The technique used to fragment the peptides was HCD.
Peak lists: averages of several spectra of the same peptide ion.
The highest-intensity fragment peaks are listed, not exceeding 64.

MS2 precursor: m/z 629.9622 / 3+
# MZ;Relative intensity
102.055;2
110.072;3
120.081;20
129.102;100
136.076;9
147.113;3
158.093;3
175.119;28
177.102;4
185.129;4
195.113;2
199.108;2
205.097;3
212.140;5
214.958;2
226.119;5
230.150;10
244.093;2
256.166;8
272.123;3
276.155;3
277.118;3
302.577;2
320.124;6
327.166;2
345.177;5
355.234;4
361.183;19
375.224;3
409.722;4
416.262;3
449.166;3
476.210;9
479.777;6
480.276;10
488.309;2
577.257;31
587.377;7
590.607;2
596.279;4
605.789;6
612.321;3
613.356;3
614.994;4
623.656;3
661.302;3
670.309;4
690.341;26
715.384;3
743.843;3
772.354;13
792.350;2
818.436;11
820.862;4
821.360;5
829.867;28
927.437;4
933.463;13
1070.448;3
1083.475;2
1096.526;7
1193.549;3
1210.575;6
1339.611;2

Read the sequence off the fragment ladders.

Since the precursor at m/z 629.9622 has charge 3+, its neutral mass is 1886.865 Da.

y series, reading in from the C-terminus, initial value water plus a proton (19.018):
y1 175.119: +156.101 = R
y(n) 361.183: +186.064 = possibly W, or A + D, or E + G (order not shown)
y(n) 476.210: +115.027 = D
y(n) 577.257: +101.047 = T
y(n) 690.341: +113.084 = L/I
y(n) 818.436: +128.095 = K
y(n) 933.463: +115.027 = D
y(n) 1096.526: +163.063 = Y
y(n) 1210.575: +114.049 = N
y(n) 1339.611: +129.036 = E
Beyond the last y ion, up to the whole peptide (MH+): 548.26 = a gap (residues unknown)

b ladder, read from the N-terminal end, beginning with a proton (1.007):
b2 230.150: +229.143 = possibly K + T (order not shown)
b3 345.177: +115.027 = D
b(n) 792.350: +447.173 = a gap (residues unknown)
b(n) 1070.448: +278.098 = possibly D + Y, or F + M (order not shown)

From b 345.177, y 1339.611 and the neutral mass: 204.09 = possibly F + G (order not shown)

Combined: <gap 229.143>D<gap 204.09>ENYDKLTD<gap 186.064>R. These steps give only the mass of each gap. L = Leu or Ile.

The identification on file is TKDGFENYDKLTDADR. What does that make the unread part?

The gap of 229.143 is TK, calculated 229.143.
The gap of 204.09 is GF, calculated 204.090.
The gap of 186.064 is AD, calculated 186.064.
Its calculated mass is 1886.865 Da, and the precursor gives 1886.865.

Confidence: 99%
Peaks accounted for: 102.055 = E immonium, 120.081 = F immonium, 136.076 = Y immonium, 158.093 = y(1)-17, 175.119 = y(1), 177.102 = int(GF-28), 205.097 = int(GF), 212.140 = b(2)-18, 230.150 = b(2), 244.093 = int(EN), 277.118 = int(FE), 320.124 = int(DGF), 327.166 = b(3)-18, 345.177 = b(3), 361.183 = y(3), 409.722 = y(7)^2+, 449.166 = int(DGFE), 476.210 = y(4), 577.257 = y(5), 596.279 = y(15)^3+, 605.789 = y(10)^2+, 670.309 = y(11)^2+, 690.341 = y(6), 743.843 = y(12)^2+, 772.354 = y(13)^2+, 792.350 = b(7), 818.436 = y(7), 820.862 = y(14)-18^2+, 821.360 = y(14)-17^2+, 829.867 = y(14)^2+, 933.463 = y(8), 1070.448 = b(9), 1096.526 = y(9), 1193.549 = y(10)-17, 1210.575 = y(10), 1339.611 = y(11)